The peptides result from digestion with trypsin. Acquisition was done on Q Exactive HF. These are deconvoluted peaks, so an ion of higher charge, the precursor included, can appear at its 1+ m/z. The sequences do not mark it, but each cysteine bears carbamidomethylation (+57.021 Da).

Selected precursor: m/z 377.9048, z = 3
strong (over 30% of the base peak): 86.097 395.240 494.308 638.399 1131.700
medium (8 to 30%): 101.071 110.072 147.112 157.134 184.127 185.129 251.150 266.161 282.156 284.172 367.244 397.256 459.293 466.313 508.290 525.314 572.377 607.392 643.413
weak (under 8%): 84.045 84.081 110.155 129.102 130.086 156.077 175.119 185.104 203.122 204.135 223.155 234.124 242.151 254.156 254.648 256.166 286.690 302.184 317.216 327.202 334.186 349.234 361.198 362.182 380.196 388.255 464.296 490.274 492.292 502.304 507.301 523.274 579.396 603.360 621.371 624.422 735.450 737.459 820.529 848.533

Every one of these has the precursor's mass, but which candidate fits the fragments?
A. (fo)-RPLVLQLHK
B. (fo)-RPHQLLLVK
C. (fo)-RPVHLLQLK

Option A: (fo)-RPLVLQLHK.

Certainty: high, 85%
Ions assigned:
mz,ion
147.112,y1
284.172,y2
397.256,y3
525.314,y4
638.399,y5
185.104,b1
282.156,b2
395.240,b3
494.308,b4
607.392,b5
735.450,b6
848.533,b7
129.102,y1-H2O
130.086,y1-NH3
266.161,y2-H2O
507.301,y4-H2O
508.290,y4-NH3
254.648,y4-NH3++
621.371,y5-NH3
367.244,a3
466.313,a4
579.396,a5
1131.700,precursor
223.155,LH-CO internal
242.151,LQ internal
251.150,LH internal
492.292,LQLH internal
84.045,Q-NH3 immonium
84.081,K-NH3 immonium
86.097,L/I immonium
101.071,Q immonium
110.072,H immonium